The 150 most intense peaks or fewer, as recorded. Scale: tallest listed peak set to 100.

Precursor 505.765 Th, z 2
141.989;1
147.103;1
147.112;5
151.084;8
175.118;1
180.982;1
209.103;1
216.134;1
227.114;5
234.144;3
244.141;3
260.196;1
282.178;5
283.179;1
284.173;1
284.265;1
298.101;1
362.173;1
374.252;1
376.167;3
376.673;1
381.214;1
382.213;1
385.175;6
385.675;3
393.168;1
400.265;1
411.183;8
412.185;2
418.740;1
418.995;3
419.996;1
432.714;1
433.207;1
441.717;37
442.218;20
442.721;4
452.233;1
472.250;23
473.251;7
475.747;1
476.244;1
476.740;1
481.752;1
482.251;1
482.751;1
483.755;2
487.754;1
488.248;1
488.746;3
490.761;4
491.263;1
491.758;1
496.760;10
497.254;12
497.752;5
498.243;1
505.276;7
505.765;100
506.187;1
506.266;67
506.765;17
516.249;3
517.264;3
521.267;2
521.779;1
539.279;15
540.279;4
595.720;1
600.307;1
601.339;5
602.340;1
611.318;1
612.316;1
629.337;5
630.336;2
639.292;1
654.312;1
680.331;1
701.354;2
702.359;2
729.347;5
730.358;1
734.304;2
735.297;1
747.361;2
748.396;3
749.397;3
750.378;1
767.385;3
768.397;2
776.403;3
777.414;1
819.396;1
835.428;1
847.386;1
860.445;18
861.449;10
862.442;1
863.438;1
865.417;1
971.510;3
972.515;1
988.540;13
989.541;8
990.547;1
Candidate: SRLDQELK, carrying a sodium ion in place of a proton (+21.982 Da) at an undetermined site
Probability: 0.90
Alternatives: none close
Peak assignments: y1+ (147.112), b2-NH3+ (227.114), b2+ (244.141), y2+ (260.196), b6++ (376.167), b7++ (432.714), b4+ (472.250), b4+ isotope (473.251), parent-H2O++ (496.760), parent-NH3++ (497.254), parent-NH3++ isotope (497.752), parent++ (505.765), parent++ isotope (506.266), parent++ 2nd isotope (506.765), y4-H2O+ (521.267), y4+ (539.279), y4+ isotope (540.279), b5+ (600.307), y5+ (654.312), b6-NH3+ (734.304), y6+ (767.385), b7-NH3+ (847.386)

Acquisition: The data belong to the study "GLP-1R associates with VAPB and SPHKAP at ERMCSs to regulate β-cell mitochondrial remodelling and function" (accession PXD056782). Source species: Rattus norvegicus. Sample conditions: material: beta cell line (insulinoma cells); extract: anti-FLAG co-immunoprecipitate, on-bead tryptic digest. Protein digestion was performed with trypsin. The measurements used Q Exactive as the mass spectrometer and HCD for fragmentation.